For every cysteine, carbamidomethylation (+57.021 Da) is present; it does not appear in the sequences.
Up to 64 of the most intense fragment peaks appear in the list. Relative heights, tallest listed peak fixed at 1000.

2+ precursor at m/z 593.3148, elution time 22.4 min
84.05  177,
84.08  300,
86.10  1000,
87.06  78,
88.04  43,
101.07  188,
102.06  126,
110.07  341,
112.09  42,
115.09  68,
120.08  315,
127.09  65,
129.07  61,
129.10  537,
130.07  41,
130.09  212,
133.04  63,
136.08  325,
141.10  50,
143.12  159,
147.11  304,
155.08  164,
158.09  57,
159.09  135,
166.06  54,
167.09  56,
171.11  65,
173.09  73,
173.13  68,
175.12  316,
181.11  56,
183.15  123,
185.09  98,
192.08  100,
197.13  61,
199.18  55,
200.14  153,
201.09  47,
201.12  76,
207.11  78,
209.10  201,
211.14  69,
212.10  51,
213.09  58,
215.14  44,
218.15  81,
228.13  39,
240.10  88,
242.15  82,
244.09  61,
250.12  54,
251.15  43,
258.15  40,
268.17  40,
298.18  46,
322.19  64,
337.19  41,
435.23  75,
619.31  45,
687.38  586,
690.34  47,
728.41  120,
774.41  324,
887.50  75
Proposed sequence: GSGPLSPSIQSR [90%]
PTMs: none
Molecular formula: C49H84N16O18
Monoisotopic mass: 1184.6149 Da
Bond coverage: 4 of 11
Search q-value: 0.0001
Observed mass: 1184.615 Da
Order taken from the database: G1-P4, P7-S11
Marked peaks: imm Q-NH3 84.05; imm L/I 86.10; imm Q 101.07; imm R-NH3 112.09; y1-NH3 158.09; y1 175.12; internal-GPL 268.17; internal-PLS 298.18; y6 687.38; y7 774.41; y8 887.50

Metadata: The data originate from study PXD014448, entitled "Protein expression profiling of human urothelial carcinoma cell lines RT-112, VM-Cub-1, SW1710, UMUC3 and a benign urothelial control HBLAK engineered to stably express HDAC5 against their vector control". The sample derives from Homo sapiens. The study examines how stable lentiviral overexpression of HDAC5 changes the proteome of four urothelial carcinoma cell lines (RT112, VM-Cub-1, SW1710, UM-UC-3), each compared with its vector-only control. A benign immortalized urothelial cell line (HBLAK) with vector only was included as a non-cancerous reference. Cells lysed in urea/thiourea/CHAPS buffer, proteins stacked in acrylamide gel, in-gel trypsin digestion; label-free LC-MS on Ultimate 3000 RSLC with 2 h gradient and Q Exactive Plus, data-dependent top10; MaxQuant LFQ. Conditions of this sample: strain: SW1710; material: cultured cells; genotype: empty vector control; health: urothelial carcinoma; medium: DMEM GlutaMAX with 10% fetal calf serum. The digestion used trypsin. Fragmented using HCD.